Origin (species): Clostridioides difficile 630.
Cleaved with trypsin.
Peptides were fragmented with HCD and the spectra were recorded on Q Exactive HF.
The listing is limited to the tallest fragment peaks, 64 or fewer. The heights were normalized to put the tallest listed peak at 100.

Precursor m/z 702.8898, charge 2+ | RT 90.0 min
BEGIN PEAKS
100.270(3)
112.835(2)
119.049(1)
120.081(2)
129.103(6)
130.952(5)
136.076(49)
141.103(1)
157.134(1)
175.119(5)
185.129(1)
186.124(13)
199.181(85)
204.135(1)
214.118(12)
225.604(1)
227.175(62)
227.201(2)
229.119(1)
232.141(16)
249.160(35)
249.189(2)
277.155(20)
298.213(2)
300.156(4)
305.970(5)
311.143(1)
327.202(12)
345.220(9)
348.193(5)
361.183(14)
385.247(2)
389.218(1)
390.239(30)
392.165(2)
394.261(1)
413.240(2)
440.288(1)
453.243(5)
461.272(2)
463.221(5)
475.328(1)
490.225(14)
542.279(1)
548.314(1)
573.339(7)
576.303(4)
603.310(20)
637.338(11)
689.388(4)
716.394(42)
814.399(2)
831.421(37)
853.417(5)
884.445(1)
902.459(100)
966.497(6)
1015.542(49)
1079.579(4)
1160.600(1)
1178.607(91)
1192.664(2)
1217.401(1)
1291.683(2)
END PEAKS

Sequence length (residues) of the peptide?
12 amino acid residues.

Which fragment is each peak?
imm. Y 136.08
int. IA-CO 157.13
y1+ 175.12
int. IA 185.13
a2+ 199.18
b2+ 227.18
int. DL 229.12
y2+ 232.14
int. IY-CO 249.16
int. IY 277.16
int. IAD 300.16
int. YIA 348.19
y3+ 361.18
b3+ 390.24
int. IADL 413.24
int. IYIA 461.27
int. YIAD 463.22
y4+ 490.23
y5+ 603.31
y11-H2O++ 637.34
b6+ 689.39
y6+ 716.39
y7-NH3+ 814.40
y7+ 831.42
y8-H2O+ 884.45
y8+ 902.46
y9+ 1015.54
y10-H2O+ 1160.60
y10+ 1178.61
y11+ 1291.68

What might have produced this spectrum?
IIYIADLIEEGR
Posterior probability: 0.99

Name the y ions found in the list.
y1, y2, y3, y4, y5, y6, y7, y8, y9, y10 and y11.

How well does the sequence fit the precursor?
-0.7 ppm, based on a calculated m/z of 702.8903.